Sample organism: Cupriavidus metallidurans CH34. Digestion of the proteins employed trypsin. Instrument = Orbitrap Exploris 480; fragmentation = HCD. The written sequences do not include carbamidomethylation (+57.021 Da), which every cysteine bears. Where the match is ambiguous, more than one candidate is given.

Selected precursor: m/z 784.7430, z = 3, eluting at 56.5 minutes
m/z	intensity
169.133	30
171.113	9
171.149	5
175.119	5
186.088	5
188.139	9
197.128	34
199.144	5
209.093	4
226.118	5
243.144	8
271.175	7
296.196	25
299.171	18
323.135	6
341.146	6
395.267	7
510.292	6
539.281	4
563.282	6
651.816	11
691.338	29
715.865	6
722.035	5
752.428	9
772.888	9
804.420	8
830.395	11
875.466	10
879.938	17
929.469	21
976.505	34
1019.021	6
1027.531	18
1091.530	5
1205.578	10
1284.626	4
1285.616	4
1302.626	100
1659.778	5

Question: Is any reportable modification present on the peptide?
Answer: Yes. To be listed: deamidation on N14.

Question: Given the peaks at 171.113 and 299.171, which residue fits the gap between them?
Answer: Difference 128.058, in line with glutamine (Q) (residue mass 128.059).

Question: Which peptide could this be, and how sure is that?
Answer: IGQPVVVDNKPGGN(deam)TAIGASETAR
Est. probability: 99%
Close rivals: none found

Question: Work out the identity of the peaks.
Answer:
175.119 → y1
563.282 → y5
691.338 → y7
804.420 → y8
875.466 → y9
976.505 → y10
1091.530 → y11
1205.578 → y13
1302.626 → y14
651.816 → y14^2
715.865 → y15^2
772.888 → y16^2
1659.778 → y17
830.395 → y17^2
879.938 → y18^2
929.469 → y19^2
1027.531 → y21^2
171.113 → b2
299.171 → b3
1284.626 → y14-18
1019.021 → y21-17^2
271.175 → a3
169.133 → int PV-28
171.149 → int VV-28
186.088 → int GQ
197.128 → int PV
199.144 → int VV
226.118 → int QP
243.144 → int NK
296.196 → int PVV
395.267 → int PVVV
510.292 → int PVVVD